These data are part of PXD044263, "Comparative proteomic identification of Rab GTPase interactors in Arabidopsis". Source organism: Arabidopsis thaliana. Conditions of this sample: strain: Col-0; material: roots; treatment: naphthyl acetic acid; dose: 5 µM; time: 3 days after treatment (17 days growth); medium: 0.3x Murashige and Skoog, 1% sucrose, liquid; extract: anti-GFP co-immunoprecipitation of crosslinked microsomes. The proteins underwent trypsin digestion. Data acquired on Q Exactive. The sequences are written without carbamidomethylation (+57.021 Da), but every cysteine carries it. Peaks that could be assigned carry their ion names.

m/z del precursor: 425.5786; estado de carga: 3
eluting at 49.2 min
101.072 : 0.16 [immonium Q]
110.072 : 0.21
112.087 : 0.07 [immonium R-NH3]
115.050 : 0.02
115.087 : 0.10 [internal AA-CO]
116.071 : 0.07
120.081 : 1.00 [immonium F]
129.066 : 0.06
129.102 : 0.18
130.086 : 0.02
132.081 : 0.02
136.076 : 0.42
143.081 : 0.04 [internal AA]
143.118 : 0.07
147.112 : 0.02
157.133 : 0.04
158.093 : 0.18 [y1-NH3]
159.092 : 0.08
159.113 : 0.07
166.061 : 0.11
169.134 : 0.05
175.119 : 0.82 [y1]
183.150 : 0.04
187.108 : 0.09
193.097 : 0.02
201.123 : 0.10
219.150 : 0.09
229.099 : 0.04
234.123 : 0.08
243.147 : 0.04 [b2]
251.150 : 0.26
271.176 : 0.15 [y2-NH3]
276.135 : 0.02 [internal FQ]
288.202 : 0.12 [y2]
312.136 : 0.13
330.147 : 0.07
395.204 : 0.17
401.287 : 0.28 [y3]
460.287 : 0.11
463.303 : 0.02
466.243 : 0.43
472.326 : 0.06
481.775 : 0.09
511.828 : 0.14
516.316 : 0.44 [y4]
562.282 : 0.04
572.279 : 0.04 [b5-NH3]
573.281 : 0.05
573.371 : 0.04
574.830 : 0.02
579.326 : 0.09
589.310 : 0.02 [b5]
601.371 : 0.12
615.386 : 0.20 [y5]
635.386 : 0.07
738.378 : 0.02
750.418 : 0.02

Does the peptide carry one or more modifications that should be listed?
No modifications to list.

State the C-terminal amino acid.
R, that is, arginine.

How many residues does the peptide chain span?
A total of 11 residues.

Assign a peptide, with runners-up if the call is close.
* NKFQAAVDILR 0.99

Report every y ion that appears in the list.
y1, y2, y3, y4 and y5.

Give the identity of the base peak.
The ion observed at m/z 120.081 is immonium F. It represents the immonium ion of phenylalanine.

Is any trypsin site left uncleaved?
The missed-cleavage count is 1, with no cut after K2.